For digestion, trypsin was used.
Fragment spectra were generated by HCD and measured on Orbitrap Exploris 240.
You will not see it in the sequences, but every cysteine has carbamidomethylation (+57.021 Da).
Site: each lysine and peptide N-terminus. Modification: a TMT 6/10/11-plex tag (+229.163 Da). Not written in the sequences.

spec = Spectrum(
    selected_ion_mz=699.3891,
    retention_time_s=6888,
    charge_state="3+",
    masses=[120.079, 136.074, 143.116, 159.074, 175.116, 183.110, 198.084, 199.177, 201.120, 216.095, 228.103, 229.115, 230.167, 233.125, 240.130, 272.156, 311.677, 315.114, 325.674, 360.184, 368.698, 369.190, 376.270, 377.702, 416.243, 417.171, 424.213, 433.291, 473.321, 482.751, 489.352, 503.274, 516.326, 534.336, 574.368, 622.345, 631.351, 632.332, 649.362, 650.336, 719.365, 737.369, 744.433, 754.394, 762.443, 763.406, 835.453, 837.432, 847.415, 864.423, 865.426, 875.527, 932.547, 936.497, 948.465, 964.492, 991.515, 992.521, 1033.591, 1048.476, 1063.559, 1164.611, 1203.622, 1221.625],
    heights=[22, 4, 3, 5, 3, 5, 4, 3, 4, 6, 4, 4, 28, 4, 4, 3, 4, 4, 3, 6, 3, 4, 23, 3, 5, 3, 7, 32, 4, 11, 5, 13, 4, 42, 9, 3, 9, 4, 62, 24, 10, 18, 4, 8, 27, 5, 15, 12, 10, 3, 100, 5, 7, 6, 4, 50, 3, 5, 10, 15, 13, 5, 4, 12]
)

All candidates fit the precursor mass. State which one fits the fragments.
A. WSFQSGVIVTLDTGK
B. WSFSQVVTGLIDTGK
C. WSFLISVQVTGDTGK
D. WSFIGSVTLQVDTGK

The answer is B. Looking at matched b and y ions, we get 8 for A, 16 for B, 6 for C and 6 for D.

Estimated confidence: 99%
Peak labels:
- y1, 376.270
- y2, 433.291
- y3, 534.336
- y4, 649.362
- y5, 762.443
- y6, 875.527
- y7, 932.547
- y8, 1033.591
- b1, 416.243
- b2, 503.274
- b3, 650.336
- b4, 737.369
- b5, 865.426
- b6, 964.492
- b7, 1063.559
- b8, 1164.611
- b9, 1221.625
- y3-18, 516.326
- y4-18, 631.351
- y5-18, 744.433
- b3-18, 632.332
- b4-18, 719.365
- b5-18, 847.415
- b9-18, 1203.622
- a3, 622.345
- a5, 837.432
- a6, 936.497
- int. TG, 159.074
- int. VT-18, 183.110
- int. SQ-18, 198.084
- int. VT, 201.120
- int. SQ, 216.095
- int. ID, 229.115
- int. TGL, 272.156
- imm(F), 120.079
- cleaved tag, 230.167